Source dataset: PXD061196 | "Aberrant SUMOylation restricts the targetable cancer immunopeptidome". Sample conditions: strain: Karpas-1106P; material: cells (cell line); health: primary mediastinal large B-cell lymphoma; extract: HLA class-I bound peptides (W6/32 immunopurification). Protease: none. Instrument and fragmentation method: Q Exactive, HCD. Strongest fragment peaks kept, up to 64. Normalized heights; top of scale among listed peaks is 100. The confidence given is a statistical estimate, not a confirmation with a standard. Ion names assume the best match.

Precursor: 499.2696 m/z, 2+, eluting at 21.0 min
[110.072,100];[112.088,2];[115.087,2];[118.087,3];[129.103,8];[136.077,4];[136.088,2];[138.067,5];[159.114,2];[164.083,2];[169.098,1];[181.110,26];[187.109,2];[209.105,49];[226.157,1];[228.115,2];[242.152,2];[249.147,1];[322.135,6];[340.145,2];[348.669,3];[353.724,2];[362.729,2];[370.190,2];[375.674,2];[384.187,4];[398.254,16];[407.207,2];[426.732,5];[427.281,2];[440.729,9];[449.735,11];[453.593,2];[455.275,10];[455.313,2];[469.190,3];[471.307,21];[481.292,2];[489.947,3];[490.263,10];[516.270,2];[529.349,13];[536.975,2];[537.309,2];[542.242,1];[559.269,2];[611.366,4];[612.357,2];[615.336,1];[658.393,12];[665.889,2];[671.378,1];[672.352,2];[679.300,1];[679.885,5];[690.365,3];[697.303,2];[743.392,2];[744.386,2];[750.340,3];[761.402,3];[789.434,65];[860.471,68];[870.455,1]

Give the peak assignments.
y1 +V 118.087
y5 529.349
y6 +E 658.393
y7 +M 789.434
y8 +A 860.471
b2 +HA 209.105
b3 +M 340.145
b4 +E 469.190
b6^2 +AR 348.669
b7^2 +A 384.187
b8^2 +I 440.729
b3-H2O 322.135
b6-NH3 679.300
b7-NH3 750.340
b7-NH3^2 375.674
a2 181.110
parent-H2O^2 490.263
Imm-H 110.072
Imm-R-NH3 112.088

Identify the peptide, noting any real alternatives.
HAMEARAIV
Estimated probability: 99%

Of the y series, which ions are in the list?
y1, y5, y6, y7 and y8.

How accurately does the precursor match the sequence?
The calculated m/z is 499.2660, so the error is +7.2 ppm.